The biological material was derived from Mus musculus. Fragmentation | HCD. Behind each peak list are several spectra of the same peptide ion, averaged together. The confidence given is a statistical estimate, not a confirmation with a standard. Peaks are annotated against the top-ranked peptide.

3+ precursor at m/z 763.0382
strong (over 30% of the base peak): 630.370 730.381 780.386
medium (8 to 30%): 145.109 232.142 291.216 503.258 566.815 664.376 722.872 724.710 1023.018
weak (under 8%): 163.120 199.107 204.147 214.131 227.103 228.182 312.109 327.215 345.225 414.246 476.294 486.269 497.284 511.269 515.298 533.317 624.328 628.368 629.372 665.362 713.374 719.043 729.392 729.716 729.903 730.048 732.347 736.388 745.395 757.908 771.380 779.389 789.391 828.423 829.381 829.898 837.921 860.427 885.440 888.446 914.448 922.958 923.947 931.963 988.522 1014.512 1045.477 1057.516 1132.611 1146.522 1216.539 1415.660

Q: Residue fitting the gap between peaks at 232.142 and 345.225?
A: The separation is 113.083, consistent with leucine or isoleucine (L/I) at residue mass 113.084.

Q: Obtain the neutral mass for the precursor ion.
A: (m/z − 1.00728) × 3 = 2286.093 Da.

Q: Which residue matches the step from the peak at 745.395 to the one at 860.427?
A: They sit 115.032 apart, and that matches aspartate (D) (residue mass 115.027).

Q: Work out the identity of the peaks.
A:
* 291.216 = y1
* 476.294 = y3
* 533.317 = y4
* 630.370 = y5
* 745.395 = y6
* 860.427 = y7
* 1132.611 = y8
* 566.815 = y8++
* 624.328 = y9++
* 729.392 = y11++
* 757.908 = y12++
* 837.921 = y13++
* 888.446 = y14++
* 232.142 = b1
* 345.225 = b2
* 829.381 = b12++
* 922.958 = y15-H3PO4++
* 327.215 = b2-H2O
* 414.246 = b3-H3PO4
* 515.298 = b4-H3PO4
* 732.347 = b6-H3PO4
* 1057.516 = b9-H3PO4
* 665.362 = b10-H3PO4++
* 722.872 = b11-H3PO4++
* 780.386 = b12-H3PO4++
* 204.147 = a1
* 730.381 = p-H3PO4+++
* 503.258 = internal DK[+144.1021]D
* 828.423 = internal PLDK[+144.1021]DD
* 145.109 = tag ion
* 729.903 = y11++ iso1

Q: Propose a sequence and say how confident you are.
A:
1) [+144.1021]-SIS[+79.9663]TC[+57.0215]GPLDK[+144.1021]DDPGGQK[+144.1021] [85%]
2) [+144.1021]-S[+79.9663]ISTC[+57.0215]GPLDK[+144.1021]DDPGGQK[+144.1021] [10%]

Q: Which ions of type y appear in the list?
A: y1, y3, y4, y5, y6, y7, y8, y9, y11, y12, y13 and y14.

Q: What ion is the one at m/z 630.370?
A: Ion y5 is the peak at m/z 630.370: the last 5 residues (PGGQK), charge 1+.

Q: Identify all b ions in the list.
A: b1, b2 and b12.